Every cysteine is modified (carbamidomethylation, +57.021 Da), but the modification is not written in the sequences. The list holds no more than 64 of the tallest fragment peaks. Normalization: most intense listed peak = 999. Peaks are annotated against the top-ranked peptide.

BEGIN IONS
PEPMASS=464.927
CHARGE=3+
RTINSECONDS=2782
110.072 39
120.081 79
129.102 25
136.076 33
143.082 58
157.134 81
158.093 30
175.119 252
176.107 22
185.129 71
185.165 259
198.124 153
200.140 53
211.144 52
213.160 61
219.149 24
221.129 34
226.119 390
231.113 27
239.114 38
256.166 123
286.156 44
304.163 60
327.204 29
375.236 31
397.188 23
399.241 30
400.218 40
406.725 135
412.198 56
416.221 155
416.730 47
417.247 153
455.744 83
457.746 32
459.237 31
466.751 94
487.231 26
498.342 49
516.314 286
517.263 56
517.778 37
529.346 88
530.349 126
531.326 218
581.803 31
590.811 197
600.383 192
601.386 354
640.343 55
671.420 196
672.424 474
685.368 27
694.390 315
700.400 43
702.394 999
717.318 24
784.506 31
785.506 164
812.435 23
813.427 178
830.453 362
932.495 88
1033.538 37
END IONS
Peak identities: 175.119: y1 +R, 375.236: y3 +VT, 531.326: y5 +GV, 694.390: y6 +Y, 932.495: y8 +TH, 466.751: y8++, 1033.538: y9 +T, 590.811: y10++ +F, 640.343: y11++ +V, 213.160: b2 +IV, 158.093: y1-NH3, 457.746: y8-H2O++, 581.803: y10-H2O++, 185.165: a2, 487.231: int FTTH, 110.072: H immonium, 120.081: F immonium, 136.076: Y immonium
Ranking:
1. IVFTTHYGVVTR, 99%
Modifications: none | Elemental formula: C65H101N17O17 | Calculated monoisotopic mass: 1391.7561 Da | Explained intensity: 25% | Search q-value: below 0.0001 | Precursor neutral mass: 1391.759 Da
Probable co-eluting peptide: AALAAIQIR (2+, m/z 463.79): 143.082: b2, 256.166: b3, 327.204: b4, 529.346: y4, 600.383: y5, 671.420: y6, 784.506: y7

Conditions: The biological source of the sample is Moorella thermoacetica ATCC 39073. The proteins were cleaved with trypsin. Precursors were fragmented using HCD; instrument: Orbitrap Fusion Lumos.